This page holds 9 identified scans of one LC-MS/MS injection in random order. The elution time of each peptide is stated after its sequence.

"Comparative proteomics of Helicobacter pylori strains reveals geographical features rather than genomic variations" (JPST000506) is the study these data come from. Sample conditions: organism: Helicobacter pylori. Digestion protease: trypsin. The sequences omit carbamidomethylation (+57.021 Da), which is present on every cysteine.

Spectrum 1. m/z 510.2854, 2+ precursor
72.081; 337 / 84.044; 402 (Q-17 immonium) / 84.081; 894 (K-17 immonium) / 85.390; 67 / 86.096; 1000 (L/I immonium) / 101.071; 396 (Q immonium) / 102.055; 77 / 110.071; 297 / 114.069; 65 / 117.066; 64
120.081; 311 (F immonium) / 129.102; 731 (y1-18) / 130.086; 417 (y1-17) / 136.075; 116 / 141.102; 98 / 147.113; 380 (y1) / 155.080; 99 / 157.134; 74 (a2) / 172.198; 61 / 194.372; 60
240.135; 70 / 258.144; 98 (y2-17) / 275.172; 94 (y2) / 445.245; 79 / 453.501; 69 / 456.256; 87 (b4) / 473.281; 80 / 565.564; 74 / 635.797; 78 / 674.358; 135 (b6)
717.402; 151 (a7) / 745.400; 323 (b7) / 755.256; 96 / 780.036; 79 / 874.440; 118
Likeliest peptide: ALRDAFAQK
Conf.: almost certain
Close rivals: none
Eluted at 38.6 min

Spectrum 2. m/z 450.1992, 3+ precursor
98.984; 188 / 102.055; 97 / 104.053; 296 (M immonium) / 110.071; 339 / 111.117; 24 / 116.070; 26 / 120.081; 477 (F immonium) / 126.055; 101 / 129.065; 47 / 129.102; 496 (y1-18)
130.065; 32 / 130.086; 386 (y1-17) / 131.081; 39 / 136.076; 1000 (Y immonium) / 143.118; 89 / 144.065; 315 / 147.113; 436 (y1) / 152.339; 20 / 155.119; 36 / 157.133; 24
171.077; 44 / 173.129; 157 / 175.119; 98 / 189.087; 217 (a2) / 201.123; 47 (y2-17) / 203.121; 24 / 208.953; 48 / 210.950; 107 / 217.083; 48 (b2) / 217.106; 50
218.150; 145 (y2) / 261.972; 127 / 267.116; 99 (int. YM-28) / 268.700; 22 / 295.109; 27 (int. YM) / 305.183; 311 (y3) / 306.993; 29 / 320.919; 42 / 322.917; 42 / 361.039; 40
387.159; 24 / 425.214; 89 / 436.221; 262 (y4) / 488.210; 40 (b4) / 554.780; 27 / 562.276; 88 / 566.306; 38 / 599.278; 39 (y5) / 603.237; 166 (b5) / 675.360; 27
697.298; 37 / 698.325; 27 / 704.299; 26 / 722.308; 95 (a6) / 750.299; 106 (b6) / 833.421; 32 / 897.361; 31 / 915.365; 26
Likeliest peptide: DTDRDFYMSAK
Conf.: almost certain
Close rivals: none
Eluted at 84.9 min

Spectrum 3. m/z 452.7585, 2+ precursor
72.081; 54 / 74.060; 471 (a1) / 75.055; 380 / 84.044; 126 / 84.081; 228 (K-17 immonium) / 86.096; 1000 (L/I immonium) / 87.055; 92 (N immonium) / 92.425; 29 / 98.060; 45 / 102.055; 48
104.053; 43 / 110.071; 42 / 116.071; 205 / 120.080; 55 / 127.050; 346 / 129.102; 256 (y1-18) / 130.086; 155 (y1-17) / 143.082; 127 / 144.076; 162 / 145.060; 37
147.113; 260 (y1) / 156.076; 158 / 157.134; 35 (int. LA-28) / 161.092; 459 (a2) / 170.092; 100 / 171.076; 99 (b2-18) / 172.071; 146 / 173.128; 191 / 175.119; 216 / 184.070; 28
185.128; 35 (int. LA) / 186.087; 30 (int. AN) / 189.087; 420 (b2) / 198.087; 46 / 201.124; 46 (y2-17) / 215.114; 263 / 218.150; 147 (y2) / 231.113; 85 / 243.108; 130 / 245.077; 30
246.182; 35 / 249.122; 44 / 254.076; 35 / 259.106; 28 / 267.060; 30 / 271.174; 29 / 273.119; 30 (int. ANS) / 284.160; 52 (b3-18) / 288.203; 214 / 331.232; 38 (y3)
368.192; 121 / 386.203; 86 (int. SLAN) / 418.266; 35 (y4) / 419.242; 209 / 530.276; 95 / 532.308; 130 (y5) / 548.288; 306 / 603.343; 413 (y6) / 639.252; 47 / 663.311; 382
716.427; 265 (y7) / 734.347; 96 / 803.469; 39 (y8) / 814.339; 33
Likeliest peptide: TSLANSIAK
Conf.: almost certain
Close rivals: none
Eluted at 32.0 min

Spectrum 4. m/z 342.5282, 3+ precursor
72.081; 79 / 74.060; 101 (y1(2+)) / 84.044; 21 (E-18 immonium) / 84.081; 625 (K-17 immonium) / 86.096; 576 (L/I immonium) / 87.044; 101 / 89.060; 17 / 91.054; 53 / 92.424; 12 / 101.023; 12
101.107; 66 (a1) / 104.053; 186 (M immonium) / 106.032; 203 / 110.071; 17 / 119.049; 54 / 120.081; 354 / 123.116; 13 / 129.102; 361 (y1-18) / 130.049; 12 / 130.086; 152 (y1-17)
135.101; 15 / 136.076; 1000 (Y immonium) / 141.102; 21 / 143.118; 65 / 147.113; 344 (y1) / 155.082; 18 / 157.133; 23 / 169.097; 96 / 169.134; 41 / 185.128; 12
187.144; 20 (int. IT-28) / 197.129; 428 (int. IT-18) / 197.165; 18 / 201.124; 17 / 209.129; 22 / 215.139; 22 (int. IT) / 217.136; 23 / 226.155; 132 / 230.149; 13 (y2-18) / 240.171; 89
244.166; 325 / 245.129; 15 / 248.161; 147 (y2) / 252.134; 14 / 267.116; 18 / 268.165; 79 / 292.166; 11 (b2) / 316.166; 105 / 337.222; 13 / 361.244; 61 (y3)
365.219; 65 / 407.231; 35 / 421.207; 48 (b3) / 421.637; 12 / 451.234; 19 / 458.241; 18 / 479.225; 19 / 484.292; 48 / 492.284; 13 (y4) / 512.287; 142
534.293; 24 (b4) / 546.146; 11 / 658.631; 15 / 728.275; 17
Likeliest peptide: KYELMITK
Conf.: almost certain
Close rivals: none
Eluted at 85.7 min

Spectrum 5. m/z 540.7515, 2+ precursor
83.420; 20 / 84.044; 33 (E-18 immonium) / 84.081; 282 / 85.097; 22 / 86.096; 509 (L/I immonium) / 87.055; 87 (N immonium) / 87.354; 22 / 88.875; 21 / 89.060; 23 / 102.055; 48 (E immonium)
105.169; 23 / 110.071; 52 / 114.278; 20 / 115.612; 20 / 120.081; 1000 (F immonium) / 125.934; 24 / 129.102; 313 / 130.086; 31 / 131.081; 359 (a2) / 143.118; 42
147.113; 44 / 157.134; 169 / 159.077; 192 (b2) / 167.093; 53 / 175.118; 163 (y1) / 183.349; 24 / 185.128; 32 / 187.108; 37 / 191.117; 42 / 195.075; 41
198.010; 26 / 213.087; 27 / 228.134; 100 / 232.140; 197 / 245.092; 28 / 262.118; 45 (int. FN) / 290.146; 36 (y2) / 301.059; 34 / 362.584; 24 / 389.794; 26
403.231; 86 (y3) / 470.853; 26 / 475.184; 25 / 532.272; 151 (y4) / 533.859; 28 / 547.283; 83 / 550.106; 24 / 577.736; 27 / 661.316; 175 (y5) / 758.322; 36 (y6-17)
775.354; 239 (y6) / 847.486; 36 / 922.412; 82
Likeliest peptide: SAFNEELDR
Conf.: almost certain
Close rivals: none
Eluted at 83.8 min

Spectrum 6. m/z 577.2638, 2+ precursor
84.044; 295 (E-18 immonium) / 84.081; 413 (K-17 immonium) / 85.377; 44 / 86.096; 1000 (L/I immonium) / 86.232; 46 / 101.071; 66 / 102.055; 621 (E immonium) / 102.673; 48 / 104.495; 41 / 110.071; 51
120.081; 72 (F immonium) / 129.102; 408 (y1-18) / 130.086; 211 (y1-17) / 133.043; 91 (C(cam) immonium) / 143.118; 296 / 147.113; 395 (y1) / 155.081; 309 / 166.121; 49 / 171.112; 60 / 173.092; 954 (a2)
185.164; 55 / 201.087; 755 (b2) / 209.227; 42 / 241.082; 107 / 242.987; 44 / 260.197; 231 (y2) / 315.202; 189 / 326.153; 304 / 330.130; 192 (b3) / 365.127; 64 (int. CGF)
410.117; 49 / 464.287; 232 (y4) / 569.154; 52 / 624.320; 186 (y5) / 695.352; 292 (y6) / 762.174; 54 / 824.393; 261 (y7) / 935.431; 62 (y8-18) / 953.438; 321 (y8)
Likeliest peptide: AEEEACGFLK
Conf.: almost certain
Close rivals: none
Eluted at 103.1 min

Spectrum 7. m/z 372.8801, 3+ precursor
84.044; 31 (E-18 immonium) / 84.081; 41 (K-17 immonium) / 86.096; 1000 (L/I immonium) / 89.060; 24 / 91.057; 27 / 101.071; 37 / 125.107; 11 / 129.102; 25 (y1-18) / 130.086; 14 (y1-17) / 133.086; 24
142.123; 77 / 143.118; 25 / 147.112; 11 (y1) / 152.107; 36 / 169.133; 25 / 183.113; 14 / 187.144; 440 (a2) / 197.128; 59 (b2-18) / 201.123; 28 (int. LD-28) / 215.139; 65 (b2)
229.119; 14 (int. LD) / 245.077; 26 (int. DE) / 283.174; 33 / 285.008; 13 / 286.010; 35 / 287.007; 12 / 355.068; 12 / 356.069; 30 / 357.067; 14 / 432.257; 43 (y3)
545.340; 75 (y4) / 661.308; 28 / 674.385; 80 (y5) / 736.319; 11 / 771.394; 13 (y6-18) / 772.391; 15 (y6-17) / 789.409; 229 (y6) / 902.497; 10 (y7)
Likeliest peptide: LTLDEIREK
Conf.: almost certain
Close rivals: none
Eluted at 104.7 min

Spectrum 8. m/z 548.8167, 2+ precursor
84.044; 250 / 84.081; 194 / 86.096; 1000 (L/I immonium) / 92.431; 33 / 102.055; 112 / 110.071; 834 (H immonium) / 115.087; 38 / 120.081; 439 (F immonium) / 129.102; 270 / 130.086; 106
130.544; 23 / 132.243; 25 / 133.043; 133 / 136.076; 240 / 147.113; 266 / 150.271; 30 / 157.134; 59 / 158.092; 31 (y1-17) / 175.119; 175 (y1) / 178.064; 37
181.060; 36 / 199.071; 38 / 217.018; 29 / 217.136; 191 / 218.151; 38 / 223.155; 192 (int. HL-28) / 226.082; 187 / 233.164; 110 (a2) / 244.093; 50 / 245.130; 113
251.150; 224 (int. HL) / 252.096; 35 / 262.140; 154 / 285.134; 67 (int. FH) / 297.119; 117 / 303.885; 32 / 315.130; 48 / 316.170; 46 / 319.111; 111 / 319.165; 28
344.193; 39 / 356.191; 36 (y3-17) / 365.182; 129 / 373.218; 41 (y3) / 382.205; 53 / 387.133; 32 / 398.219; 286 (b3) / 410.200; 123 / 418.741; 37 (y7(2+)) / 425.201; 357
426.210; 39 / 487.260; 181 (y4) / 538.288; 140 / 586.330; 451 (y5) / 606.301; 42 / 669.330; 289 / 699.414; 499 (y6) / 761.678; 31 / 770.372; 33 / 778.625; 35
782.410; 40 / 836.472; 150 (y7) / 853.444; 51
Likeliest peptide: LFHLVNPTR
Conf.: almost certain
Close rivals: none
Likely co-fragmented peptide: ENAIMIYDK, charge 2, m/z 548.77; its peaks: y1 147.113, b2 244.093, y2 262.140, b3 315.130, y3 425.201, y4 538.288, y5 669.330, y6 782.410, y7 853.444
Eluted at 119.3 min

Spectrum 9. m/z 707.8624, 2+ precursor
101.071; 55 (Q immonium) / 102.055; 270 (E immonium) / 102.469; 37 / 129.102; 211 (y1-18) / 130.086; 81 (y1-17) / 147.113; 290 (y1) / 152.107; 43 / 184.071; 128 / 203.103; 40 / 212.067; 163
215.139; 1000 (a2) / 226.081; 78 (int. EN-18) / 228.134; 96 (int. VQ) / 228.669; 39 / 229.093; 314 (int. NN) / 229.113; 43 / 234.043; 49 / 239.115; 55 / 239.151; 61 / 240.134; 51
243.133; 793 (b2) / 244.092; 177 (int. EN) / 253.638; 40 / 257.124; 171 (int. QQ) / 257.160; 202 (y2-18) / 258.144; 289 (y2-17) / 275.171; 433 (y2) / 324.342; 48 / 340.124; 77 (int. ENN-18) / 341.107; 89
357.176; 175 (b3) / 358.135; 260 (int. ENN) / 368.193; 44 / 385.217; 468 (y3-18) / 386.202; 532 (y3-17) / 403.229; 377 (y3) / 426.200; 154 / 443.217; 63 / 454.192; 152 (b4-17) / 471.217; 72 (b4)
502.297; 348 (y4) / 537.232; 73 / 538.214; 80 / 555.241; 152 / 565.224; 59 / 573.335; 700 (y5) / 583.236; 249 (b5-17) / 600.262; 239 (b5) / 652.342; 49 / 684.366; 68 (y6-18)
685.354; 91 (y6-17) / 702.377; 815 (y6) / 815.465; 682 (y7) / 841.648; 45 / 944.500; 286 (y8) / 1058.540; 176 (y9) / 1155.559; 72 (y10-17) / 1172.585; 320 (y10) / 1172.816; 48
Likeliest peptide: LENNELEAVQQK
Conf.: almost certain
Close rivals: none
Eluted at 83.2 min